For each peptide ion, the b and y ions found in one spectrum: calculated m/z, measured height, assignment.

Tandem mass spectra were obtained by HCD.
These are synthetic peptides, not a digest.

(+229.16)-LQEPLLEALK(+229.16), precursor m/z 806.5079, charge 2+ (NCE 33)
mz=343.254 int=56 <b1+>;
mz=376.276 int=54 <y1+>;
mz=471.313 int=43 <b2+>;
mz=489.360 int=22 <y2+>;
mz=506.834 int=4 <y7++>;
mz=560.397 int=42 <y3+>;
mz=600.355 int=100 <b3+>;
mz=689.440 int=28 <y4+>;
mz=697.408 int=5 <b4+>;
mz=802.524 int=17 <y5+>;
mz=810.492 int=18 <b5+>;
mz=915.608 int=6 <y6+>;
mz=923.576 int=18 <b6+>;
mz=1012.660 int=80 <y7+>;
mz=1052.619 int=25 <b7+>;
mz=1123.656 int=20 <b8+>;
mz=1141.703 int=14 <y8+>;
mz=1236.740 int=14 <b9+>;
mz=1269.762 int=20 <y9+>

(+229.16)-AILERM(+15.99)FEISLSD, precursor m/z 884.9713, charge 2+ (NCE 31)
mz=221.077 int=83 <y2+>;
mz=301.207 int=67 <b1+>;
mz=414.291 int=50 <b2+>;
mz=527.375 int=33 <b3+>;
mz=618.336 int=67 <b8++>;
mz=656.418 int=33 <b4+>;
mz=674.878 int=50 <b9++>;
mz=718.394 int=100 <b10++>;
mz=774.937 int=50 <b11++>;
mz=818.453 int=83 <b12++>

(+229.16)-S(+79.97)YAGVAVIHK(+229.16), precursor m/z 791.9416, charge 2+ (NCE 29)
mz=376.276 int=100 <y1+>;
mz=397.169 int=32 <b1+>;
mz=512.329 int=5 <y8++>;
mz=513.335 int=88 <y2+>;
mz=560.232 int=4 <b2+>;
mz=626.419 int=50 <y3+>;
mz=631.269 int=13 <b3+>;
mz=688.290 int=5 <b4+>;
mz=725.487 int=19 <y4+>;
mz=787.359 int=22 <b5+>;
mz=796.524 int=42 <y5+>;
mz=858.396 int=15 <b6+>;
mz=895.593 int=12 <y6+>;
mz=952.614 int=27 <y7+>;
mz=957.464 int=15 <b7+>;
mz=1023.651 int=14 <y8+>;
mz=1070.548 int=13 <b8+>;
mz=1186.715 int=25 <y9+>;
mz=1207.607 int=5 <b9+>

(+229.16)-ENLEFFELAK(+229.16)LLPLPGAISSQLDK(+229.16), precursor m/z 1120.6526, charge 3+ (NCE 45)
mz=359.213 int=40 <b1+>;
mz=376.276 int=93 <y1+>;
mz=473.256 int=57 <b2+>;
mz=491.303 int=24 <y2+>;
mz=586.340 int=32 <b3+>;
mz=604.387 int=21 <y3+>;
mz=715.382 int=100 <b4+>;
mz=732.445 int=10 <y4+>;
mz=819.477 int=17 <y5+>;
mz=840.474 int=67 <b10++>;
mz=862.451 int=55 <b5+>;
mz=897.016 int=21 <b11++>;
mz=906.509 int=28 <y6+>;
mz=953.558 int=5 <b12++>;
mz=1009.519 int=33 <b6+>;
mz=1019.593 int=7 <y7+>;
mz=1090.631 int=5 <y8+>;
mz=1138.562 int=75 <b7+>;
mz=1147.652 int=6 <y9+>;
mz=1244.705 int=31 <y10+>;
mz=1251.646 int=32 <b8+>;
mz=1322.683 int=28 <b9+>;
mz=1357.789 int=2 <y11+>;
mz=1454.842 int=5 <y12+>

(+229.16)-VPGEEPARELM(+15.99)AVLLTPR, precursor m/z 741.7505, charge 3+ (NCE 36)
mz=175.119 int=9 <y1+>;
mz=272.172 int=10 <y2+>;
mz=329.239 int=86 <b1+>;
mz=373.219 int=4 <y3+>;
mz=483.313 int=2 <b3+>;
mz=486.303 int=4 <y4+>;
mz=533.298 int=7 <b8++>;
mz=597.819 int=4 <b9++>;
mz=599.388 int=7 <y5+>;
mz=612.355 int=14 <b4+>;
mz=654.361 int=2 <b10++>;
mz=693.400 int=1 <y12++>;
mz=698.456 int=5 <y6+>;
mz=727.879 int=2 <b11++>;
mz=741.398 int=42 <b5+>;
mz=741.927 int=23 <y13++>;
mz=763.398 int=6 <b12++>;
mz=769.493 int=9 <y7+>;
mz=806.448 int=5 <y14++>;
mz=812.932 int=7 <b13++>;
mz=869.474 int=7 <b14++>;
mz=899.480 int=2 <y16++>;
mz=909.488 int=3 <b7+>;
mz=916.528 int=100 <y8+>;
mz=926.016 int=5 <b15++>;
mz=948.006 int=37 <y17++>;
mz=976.540 int=2 <b16++>;
mz=1025.066 int=2 <b17++>;
mz=1029.613 int=1 <y9+>

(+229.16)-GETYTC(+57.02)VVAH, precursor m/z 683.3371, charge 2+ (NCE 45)
mz=156.077 int=100 <y1+>;
mz=227.114 int=25 <y2+>;
mz=287.192 int=5 <b1+>;
mz=326.182 int=3 <y3+>;
mz=416.234 int=15 <b2+>;
mz=517.282 int=49 <b3+>;
mz=680.345 int=32 <b4+>;
mz=781.393 int=27 <b5+>;
mz=941.424 int=24 <b6+>;
mz=1040.492 int=5 <b7+>

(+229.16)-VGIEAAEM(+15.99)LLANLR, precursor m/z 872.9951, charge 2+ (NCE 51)
mz=175.119 int=89 <y1+>;
mz=288.203 int=20 <y2+>;
mz=329.239 int=66 <b1+>;
mz=386.260 int=100 <b2+>;
mz=402.246 int=9 <y3+>;
mz=473.283 int=13 <y4+>;
mz=499.344 int=48 <b3+>;
mz=586.367 int=9 <y5+>;
mz=628.387 int=91 <b4+>;
mz=699.424 int=73 <b5+>;
mz=770.461 int=41 <b6+>;
mz=899.504 int=34 <b7+>

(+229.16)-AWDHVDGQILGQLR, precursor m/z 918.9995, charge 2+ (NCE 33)
mz=175.119 int=31 <y1+>;
mz=288.203 int=4 <y2+>;
mz=301.207 int=38 <b1+>;
mz=473.283 int=4 <y4+>;
mz=487.287 int=19 <b2+>;
mz=569.778 int=31 <b8++>;
mz=586.367 int=12 <y5+>;
mz=602.314 int=96 <b3+>;
mz=618.346 int=4 <y11++>;
mz=626.320 int=12 <b9++>;
mz=699.451 int=4 <y6+>;
mz=711.372 int=8 <b11++>;
mz=739.372 int=27 <b4+>;
mz=775.402 int=8 <b12++>;
mz=827.510 int=4 <y7+>;
mz=838.441 int=15 <b5+>;
mz=884.531 int=100 <y8+>;
mz=953.468 int=38 <b6+>;
mz=999.558 int=27 <y9+>;
mz=1098.627 int=12 <y10+>;
mz=1138.548 int=4 <b8+>;
mz=1235.686 int=46 <y11+>;
mz=1251.632 int=4 <b9+>;
mz=1350.712 int=12 <y12+>;
mz=1536.792 int=8 <y13+>;
mz=1662.880 int=4 <b13+>

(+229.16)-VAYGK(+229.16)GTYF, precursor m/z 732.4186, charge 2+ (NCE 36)
mz=329.150 int=4 <y2+>;
mz=329.239 int=76 <b1+>;
mz=400.276 int=57 <b2+>;
mz=489.313 int=19 <b5++>;
mz=517.824 int=20 <b6++>;
mz=563.339 int=35 <b3+>;
mz=568.347 int=51 <b7++>;
mz=620.361 int=13 <b4+>;
mz=649.879 int=25 <b8++>;
mz=844.477 int=17 <y5+>;
mz=901.498 int=59 <y6+>;
mz=1064.561 int=57 <y7+>;
mz=1135.599 int=100 <y8+>